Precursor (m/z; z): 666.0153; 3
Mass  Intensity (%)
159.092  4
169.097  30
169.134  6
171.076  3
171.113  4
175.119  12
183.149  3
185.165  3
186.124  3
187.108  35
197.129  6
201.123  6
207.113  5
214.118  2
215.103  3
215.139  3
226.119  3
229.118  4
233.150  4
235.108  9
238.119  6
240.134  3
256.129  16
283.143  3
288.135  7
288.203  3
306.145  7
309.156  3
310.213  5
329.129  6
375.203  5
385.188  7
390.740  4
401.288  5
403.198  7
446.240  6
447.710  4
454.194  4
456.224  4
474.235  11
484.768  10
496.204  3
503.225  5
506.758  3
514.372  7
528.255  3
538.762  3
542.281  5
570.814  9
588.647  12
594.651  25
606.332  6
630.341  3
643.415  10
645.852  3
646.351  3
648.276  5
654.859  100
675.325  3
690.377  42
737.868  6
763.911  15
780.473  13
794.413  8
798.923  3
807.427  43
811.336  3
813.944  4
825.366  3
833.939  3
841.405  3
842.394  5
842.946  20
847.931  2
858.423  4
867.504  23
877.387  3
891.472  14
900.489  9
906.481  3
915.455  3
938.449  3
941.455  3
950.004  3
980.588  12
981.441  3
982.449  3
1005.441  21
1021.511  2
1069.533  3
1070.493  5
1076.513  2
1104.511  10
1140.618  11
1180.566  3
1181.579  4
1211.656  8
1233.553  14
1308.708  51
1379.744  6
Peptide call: DVPASFAPAC[Carbamidomethyl]LSHEIIIR
Assignment confidence: near certain
Mods: carbamidomethylation on C10 | Chemical formula: C89H142N24O26S | Mass error: -0.4 ppm | Bonds covered: 16 of 17 | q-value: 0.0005 | Protein match: Palmitoleoyl-protein carboxylesterase NOTUM (NOTUM, Q6P988) | Taxon: Homo sapiens | Measured neutral mass: 1995.024 Da | Residues whose order the peaks leave open: D1-V2
Ion assignments: 175.119 (y1 +R), 288.203 (y2 +I), 401.288 (y3 +I), 514.372 (y4 +I), 643.415 (y5 +E), 780.473 (y6 +H), 390.740 (y6++), 867.504 (y7 +S), 980.588 (y8 +L), 1140.618 (y9 +C[Carbamidomethyl]), 570.814 (y9++), 1211.656 (y10 +A), 606.332 (y10++), 1308.708 (y11 +P), 654.859 (y11++), 1379.744 (y12 +A), 690.377 (y12++), 763.911 (y13++ +F), 807.427 (y14++ +S), 842.946 (y15++ +A), 891.472 (y16++ +P), 594.651 (y16+++), 215.103 (b2 +DV), 645.852 (y11-H2O++), 646.351 (y11-NH3++), 833.939 (y15-H2O++), 187.108 (a2), 169.097 (internal PA), 169.134 (internal VP-CO), 197.129 (internal VP), 201.123 (internal LS), 207.113 (internal SF-CO), 235.108 (internal SF), 238.119 (internal PAS-H2O), 240.134 (internal APA), 256.129 (internal PAS), 288.135 (internal ASF-H2O), 306.145 (internal ASF), 329.129 (internal PAC[Carbamidomethyl]), 403.198 (internal PASF), 474.235 (internal PASFA)

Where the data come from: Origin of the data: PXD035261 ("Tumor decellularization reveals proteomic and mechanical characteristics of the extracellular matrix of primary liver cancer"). This one is from Homo sapiens. Digestion was done with trypsin. The instrument in this experiment was Orbitrap Fusion Lumos; ions were fragmented by HCD.